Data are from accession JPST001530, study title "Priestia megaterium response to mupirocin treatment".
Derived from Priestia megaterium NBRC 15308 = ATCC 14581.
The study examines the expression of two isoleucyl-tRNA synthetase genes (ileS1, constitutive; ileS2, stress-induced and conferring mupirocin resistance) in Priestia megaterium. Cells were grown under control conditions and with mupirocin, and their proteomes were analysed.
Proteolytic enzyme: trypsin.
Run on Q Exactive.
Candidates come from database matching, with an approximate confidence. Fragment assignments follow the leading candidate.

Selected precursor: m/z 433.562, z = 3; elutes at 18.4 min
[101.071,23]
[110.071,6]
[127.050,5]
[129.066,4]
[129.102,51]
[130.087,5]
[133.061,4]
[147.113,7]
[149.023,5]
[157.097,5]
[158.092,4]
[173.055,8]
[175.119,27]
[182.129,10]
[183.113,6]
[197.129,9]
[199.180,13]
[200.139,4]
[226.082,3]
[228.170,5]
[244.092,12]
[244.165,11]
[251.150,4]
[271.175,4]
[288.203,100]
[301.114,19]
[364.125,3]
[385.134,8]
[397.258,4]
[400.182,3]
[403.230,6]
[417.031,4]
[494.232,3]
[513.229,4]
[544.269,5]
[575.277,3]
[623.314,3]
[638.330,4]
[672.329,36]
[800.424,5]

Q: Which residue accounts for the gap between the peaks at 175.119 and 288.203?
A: Subtraction gives 113.084, which matches the residue mass of leucine or isoleucine (L/I) (113.084).

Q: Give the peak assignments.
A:
  175.119 y_1
  288.203 y_2
  403.230 y_3
  575.277 y_5
  672.329 y_6
  800.424 y_7
  157.097 b_2
  400.182 b_4
  158.092 y_1-NH3
  271.175 y_2-NH3
  129.102 a_2
  173.055 internal GD
  228.170 internal VK
  244.092 internal DQ
  301.114 internal GDQ
  385.134 internal PGDD
  101.071 imm(Q)

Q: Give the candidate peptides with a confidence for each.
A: VGDQVKPGDDIR, 0.99

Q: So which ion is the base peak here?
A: The ion y_2 accounts for m/z 288.203: the last 2 residues (IR), charge 1+.

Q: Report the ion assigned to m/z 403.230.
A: The peak at m/z 403.230 is assigned to y_3, which represents the last 3 residues (DIR), charge 1+.